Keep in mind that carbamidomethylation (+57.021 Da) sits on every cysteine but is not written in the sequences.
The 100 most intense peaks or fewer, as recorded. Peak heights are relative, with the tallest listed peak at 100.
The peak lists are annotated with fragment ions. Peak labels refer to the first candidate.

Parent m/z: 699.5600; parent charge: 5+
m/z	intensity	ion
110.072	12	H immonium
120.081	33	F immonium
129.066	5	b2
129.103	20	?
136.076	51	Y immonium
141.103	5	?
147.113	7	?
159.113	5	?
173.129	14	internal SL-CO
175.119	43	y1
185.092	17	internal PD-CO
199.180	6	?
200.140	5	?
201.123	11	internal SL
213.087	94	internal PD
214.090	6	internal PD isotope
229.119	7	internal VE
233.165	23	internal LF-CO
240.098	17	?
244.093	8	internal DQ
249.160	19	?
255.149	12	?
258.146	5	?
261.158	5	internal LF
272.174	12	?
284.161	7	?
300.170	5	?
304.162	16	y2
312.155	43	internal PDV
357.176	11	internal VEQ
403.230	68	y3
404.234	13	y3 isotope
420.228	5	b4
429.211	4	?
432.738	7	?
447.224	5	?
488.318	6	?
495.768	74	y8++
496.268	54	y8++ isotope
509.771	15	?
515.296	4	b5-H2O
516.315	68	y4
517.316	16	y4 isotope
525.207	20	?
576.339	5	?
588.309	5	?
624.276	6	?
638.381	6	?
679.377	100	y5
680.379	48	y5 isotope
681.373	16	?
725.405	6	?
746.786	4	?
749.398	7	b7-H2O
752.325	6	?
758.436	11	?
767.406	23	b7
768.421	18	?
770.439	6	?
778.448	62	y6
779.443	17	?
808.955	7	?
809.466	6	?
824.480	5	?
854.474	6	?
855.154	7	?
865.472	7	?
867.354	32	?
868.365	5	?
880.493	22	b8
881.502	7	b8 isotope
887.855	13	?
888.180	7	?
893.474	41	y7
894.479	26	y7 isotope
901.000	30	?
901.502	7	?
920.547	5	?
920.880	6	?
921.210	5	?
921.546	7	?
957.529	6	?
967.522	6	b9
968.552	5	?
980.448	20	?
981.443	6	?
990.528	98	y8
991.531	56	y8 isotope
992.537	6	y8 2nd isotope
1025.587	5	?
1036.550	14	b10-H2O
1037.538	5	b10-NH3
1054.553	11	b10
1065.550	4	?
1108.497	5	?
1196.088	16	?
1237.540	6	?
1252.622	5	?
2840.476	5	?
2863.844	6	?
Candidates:
* AGYKLFSLSSVEQLDQVHGSNEIPDVYIVER picked at isotope +1 (prob. 0.35)
* AGYKLFSLSSVEQLDQVHGSN[Deamidated]EIPDVYIVER (prob. 0.20)
* AGYKLFSLSSVEQ[Deamidated]LDQVHGSNEIPDVYIVER (prob. 0.15)
* AGYKLFSLSSVEQLDQ[Deamidated]VHGSNEIPDVYIVER (prob. 0.15)
Protein match: WD repeat domain phosphoinositide-interacting protein 1 (WIPI1, Q5MNZ9)
Observed mass: 3492.764 Da (M+1 peak)

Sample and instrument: Origin (species): Homo sapiens. For digestion, trypsin was used. MS/MS fragmentation: HCD.